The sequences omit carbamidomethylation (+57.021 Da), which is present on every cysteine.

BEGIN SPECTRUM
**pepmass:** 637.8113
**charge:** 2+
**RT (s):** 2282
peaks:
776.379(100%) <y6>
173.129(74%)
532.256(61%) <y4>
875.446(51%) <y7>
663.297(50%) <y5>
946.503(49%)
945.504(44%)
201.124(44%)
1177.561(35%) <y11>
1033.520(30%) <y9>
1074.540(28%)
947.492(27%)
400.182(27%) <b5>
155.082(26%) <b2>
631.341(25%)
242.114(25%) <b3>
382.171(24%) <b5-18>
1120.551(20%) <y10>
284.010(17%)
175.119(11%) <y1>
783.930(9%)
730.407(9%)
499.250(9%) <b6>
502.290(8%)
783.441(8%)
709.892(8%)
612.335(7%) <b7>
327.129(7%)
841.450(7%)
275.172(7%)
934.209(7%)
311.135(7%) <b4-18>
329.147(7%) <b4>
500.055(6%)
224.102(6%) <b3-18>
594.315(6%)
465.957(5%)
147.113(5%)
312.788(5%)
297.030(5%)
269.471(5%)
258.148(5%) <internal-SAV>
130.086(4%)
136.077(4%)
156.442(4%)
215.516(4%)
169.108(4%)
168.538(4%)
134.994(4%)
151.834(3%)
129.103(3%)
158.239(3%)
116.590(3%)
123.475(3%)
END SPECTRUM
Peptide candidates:
1. PGSSAVLMPMER | 0.90
Chemical formula: C53H91N15O17S2
Theoretical neutral mass: 1273.6159 Da
Precursor mass error: -6.1 ppm
Organism: Homo sapiens
Observed mass: 1273.608 Da
Residues the ladder does not order: P9-E11

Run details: The sample is from Homo sapiens. Peptides were fragmented with HCD.